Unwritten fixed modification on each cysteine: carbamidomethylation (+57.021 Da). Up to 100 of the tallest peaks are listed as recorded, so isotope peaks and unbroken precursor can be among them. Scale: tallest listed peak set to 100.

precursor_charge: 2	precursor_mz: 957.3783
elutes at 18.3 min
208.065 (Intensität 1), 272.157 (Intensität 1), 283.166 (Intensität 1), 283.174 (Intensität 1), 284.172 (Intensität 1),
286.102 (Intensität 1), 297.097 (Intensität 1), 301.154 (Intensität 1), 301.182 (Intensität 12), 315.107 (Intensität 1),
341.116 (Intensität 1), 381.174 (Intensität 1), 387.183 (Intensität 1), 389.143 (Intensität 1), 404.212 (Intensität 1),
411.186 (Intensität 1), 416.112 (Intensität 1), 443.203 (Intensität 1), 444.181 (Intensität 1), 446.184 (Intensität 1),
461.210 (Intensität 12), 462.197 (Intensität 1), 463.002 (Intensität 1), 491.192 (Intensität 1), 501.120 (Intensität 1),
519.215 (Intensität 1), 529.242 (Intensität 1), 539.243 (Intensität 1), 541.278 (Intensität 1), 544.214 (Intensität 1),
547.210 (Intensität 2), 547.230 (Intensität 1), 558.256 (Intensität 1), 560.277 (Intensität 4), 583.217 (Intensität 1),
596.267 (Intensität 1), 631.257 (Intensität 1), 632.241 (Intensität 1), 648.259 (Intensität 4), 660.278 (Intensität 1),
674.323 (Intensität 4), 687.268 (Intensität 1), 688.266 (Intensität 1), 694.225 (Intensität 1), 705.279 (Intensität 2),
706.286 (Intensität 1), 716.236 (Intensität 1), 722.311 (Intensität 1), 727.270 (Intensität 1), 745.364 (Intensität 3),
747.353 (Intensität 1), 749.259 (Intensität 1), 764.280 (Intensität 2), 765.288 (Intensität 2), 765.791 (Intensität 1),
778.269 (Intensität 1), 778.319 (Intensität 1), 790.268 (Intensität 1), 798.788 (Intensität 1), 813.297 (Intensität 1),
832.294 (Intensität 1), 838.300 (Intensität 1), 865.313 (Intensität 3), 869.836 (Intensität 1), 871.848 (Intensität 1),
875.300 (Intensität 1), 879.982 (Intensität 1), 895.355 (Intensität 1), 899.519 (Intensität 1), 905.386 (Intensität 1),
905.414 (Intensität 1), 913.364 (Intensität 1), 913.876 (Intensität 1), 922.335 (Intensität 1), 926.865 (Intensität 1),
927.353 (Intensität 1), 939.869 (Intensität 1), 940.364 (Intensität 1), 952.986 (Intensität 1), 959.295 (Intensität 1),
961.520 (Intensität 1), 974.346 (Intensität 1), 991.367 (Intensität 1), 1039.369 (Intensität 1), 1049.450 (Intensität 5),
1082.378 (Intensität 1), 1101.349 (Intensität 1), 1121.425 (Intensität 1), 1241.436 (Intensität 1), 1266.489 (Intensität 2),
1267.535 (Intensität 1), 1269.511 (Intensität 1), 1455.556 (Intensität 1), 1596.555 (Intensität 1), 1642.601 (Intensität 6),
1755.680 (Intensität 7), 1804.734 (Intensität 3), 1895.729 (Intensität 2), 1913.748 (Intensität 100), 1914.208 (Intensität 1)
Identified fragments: 301.182 is y3 | 461.210 is y4 | 560.277 is y5 | 674.323 is y6 | 745.364 is y7 | 905.386 is y8 | 1049.450 is y10 | 1266.489 is y12 | 764.280 is y14²⁺ | 1642.601 is y15 | 1755.680 is y16 | 913.876 is y17²⁺ | 272.157 is b3 | 387.183 is b4 | 547.210 is b5 | 648.259 is b6 | 705.279 is b7 | 865.313 is b8 | 922.335 is b9 | 283.174 is y3-H2O | 443.203 is y4-H2O | 444.181 is y4-NH3 | 813.297 is y15-NH3²⁺ | 869.836 is y16-NH3²⁺ | 687.268 is b7-H2O | 991.367 is b10-H2O | 1596.555 is b15-NH3 | 519.215 is a5 | 1913.748 is precursor | 315.107 is internal-CPG | 389.143 is internal-LDC | 706.286 is b7 M+1
Possible identities: {"SALDCTGCGSCANVCPGK": "almost certain, 99%"}
Calculated monoisotopic mass: 1912.7536 Da
Observed mass: 1912.742 Da
Specificity: one end was not made by the enzyme

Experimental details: Cleaved with trypsin.